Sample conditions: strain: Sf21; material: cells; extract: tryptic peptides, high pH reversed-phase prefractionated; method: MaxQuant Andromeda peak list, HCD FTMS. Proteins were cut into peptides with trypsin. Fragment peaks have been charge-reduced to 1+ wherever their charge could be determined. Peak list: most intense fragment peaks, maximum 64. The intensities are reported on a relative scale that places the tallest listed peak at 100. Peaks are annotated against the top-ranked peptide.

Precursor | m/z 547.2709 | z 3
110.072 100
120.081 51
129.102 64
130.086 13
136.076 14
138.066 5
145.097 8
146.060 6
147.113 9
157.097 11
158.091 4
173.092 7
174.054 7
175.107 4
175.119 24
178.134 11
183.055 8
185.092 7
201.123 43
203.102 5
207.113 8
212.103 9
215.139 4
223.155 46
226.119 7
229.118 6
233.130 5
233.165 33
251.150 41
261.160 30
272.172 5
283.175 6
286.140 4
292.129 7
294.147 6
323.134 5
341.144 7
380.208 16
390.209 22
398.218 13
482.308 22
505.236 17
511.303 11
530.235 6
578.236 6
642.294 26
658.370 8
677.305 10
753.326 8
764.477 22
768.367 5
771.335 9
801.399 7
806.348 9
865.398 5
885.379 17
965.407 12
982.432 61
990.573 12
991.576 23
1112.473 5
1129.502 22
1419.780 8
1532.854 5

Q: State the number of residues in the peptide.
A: The peptide has 13 residues.

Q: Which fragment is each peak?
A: H immonium 110.072 | y8 982.432 | F immonium 120.081 | a2 223.155 | b2 251.150 | int(LF-CO) 233.165 | int(LF) 261.160 | y5 642.294 | y1 175.119 | y3 390.209 | y9 1129.502 | y4 505.236 | y7 885.379 | b3-H2O 380.208 | b3 398.218 | y8-NH3 965.407 | b4 511.303 | y6 771.335 | int(PN) 212.103 | b5 658.370 | y6-H2O 753.326 | int(PNE) 341.144 | y9-NH3 1112.473 | int(PNE-H2O) 323.134 | y1-NH3 158.091

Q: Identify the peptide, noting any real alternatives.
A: {"HLFIFPNEHDSQR": "99%"}

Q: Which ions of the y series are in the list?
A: y1, y3, y4, y5, y6, y7, y8 and y9.